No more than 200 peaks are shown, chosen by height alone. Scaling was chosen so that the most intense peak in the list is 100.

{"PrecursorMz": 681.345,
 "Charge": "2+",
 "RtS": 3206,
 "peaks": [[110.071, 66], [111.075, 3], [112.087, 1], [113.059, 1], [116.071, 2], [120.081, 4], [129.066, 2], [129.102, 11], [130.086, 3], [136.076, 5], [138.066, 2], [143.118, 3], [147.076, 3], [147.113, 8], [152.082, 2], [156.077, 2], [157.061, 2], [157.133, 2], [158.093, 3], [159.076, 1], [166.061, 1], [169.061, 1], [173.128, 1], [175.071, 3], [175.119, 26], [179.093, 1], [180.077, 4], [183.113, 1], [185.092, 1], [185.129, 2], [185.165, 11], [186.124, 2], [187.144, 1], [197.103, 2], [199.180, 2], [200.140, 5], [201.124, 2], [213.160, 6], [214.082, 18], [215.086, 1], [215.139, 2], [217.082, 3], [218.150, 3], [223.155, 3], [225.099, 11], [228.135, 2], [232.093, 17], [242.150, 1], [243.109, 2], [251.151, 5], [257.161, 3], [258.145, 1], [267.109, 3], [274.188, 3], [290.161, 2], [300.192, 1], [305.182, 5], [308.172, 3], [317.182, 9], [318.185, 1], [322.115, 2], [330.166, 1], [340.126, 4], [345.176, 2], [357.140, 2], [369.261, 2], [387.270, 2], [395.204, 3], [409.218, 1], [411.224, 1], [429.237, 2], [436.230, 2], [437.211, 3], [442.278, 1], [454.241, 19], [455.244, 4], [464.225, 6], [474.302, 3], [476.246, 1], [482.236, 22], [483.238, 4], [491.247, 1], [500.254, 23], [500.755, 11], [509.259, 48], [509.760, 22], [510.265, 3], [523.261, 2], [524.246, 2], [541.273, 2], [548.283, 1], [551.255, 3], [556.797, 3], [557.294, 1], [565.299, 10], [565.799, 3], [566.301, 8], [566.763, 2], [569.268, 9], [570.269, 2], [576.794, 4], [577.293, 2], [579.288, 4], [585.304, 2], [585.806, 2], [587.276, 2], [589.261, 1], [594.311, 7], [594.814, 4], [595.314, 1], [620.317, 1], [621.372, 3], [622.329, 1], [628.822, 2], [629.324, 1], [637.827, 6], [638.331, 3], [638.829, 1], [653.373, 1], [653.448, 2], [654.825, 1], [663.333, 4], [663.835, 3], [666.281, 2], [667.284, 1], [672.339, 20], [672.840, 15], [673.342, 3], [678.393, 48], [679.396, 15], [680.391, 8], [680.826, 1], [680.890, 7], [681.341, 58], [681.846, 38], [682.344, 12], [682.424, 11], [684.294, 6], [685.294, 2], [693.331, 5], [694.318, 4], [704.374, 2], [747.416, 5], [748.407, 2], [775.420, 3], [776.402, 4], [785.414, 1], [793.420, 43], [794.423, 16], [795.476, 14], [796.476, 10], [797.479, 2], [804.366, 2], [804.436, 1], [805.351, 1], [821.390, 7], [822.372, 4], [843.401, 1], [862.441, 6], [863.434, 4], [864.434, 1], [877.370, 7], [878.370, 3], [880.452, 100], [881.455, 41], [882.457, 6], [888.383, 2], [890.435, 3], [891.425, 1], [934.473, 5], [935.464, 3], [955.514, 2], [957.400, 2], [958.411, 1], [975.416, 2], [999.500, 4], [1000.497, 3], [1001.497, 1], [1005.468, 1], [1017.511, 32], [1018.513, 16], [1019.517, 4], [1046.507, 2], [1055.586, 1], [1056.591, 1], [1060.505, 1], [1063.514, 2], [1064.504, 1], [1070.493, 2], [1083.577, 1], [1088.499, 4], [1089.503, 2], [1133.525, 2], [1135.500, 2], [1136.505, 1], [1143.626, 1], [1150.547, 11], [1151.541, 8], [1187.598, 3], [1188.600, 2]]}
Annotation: 175.119 y1, 274.188 y2, 387.270 y3, 474.302 y4, 621.372 y5, 678.393 y6, 793.420 y7, 880.452 y8, 1017.511 y9, 509.259 y9++, 594.311 y11++, 637.827 y12++, 175.071 b2, 232.093 b3, 345.176 b4, 482.236 b5, 569.268 b6, 684.294 b7, 888.383 b9, 975.416 b10, 1088.499 b11, 158.093 y1-NH3, 257.161 y2-NH3, 369.261 y3-H2O, 862.441 y8-H2O, 999.500 y9-H2O, 500.254 y9-H2O++, 556.797 y10-H2O++, 585.304 y11-H2O++, 628.822 y12-H2O++, 157.061 b2-H2O, 214.082 b3-H2O, 464.225 b5-H2O, 551.255 b6-H2O, 666.281 b7-H2O, 957.400 b10-H2O, 1070.493 b11-H2O, 147.076 a2, 317.182 a4, 454.241 a5, 541.273 a6, 1060.505 a11, 672.339 p-H2O++, 681.341 p++, 173.128 internal SL-CO, 183.113 internal SL-H2O, 185.165 internal LV-CO, 197.103 internal HS-CO, 201.124 internal SL, 213.160 internal LV, 223.155 internal LH-CO, 225.099 internal HS, 251.151 internal LH, 258.145 internal SGL, 300.192 internal SLV, 308.172 internal GLH, 322.115 internal HSN(+0.98)-H2O, 340.126 internal HSN(+0.98), 395.204 internal SGLH, 110.071 imm. H, 112.087 imm. R-NH3, 120.081 imm. F, 111.075 imm. H isotope, 215.086 b3-H2O isotope, 318.185 a4 isotope, 455.244 a5 isotope, 483.238 b5 isotope, 500.755 y9-H2O++ isotope, 509.760 y9++ isotope, 510.265 y9++ 2nd isotope, 557.294 y10-H2O++ isotope, 570.269 b6 isotope, 585.806 y11-H2O++ isotope, 594.814 y11++ isotope, 595.314 y11++ 2nd isotope, 629.324 y12-H2O++ isotope, 638.331 y12++ isotope, 638.829 y12++ 2nd isotope, 667.284 b7-H2O isotope, 672.840 p-H2O++ isotope, 673.342 p-H2O++ 2nd isotope, 679.396 y6 isotope, 681.846 p++ isotope, 682.344 p++ 2nd isotope, 685.294 b7 isotope, 794.423 y7 isotope, 881.455 y8 isotope, 882.457 y8 2nd isotope, 958.411 b10-H2O isotope, 1000.497 y9-H2O isotope, 1001.497 y9-H2O 2nd isotope, 1018.513 y9 isotope, 1019.517 y9 2nd isotope, 1089.503 b11 isotope
Top candidate: SSGLHSN(+0.98)GFSLVR
Conf.: 0.99
Close rivals: none
Formula: C58H92N18O20
Explained intensity: 75%
Bond coverage: 12 of 12
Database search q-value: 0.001
Order not fixed by the main ion series: none

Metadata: Origin (species): Dehalobacter restrictus. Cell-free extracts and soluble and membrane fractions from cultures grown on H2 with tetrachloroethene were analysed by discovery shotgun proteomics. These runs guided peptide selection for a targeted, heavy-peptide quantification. The proteins had been digested by trypsin. Instrument: Orbitrap Exploris 480 (fragmentation by HCD).